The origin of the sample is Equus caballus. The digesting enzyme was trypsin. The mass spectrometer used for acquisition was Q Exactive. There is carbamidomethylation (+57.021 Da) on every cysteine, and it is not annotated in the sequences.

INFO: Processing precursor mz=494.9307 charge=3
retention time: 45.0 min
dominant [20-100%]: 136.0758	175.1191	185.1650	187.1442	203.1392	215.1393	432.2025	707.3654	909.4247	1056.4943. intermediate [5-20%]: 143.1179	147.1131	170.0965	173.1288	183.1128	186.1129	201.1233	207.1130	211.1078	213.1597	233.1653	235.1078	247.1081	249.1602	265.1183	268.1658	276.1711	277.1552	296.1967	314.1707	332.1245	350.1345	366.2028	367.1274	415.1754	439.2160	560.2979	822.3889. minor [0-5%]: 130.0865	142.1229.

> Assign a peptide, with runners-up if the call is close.
IVTLFSDFKPCR
Reliability: 99%
Other possibilities: -

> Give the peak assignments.
y1+ 175.12, y3+ 432.20, y4+ 560.30, y5+ 707.37, y6+ 822.39, y7+ 909.42, y8+ 1056.49, b2+ 213.16, y3-NH3+ 415.18, b3-H2O+ 296.20, a2+ 185.17, internal-FSD-H2O 332.12, internal-FSD 350.13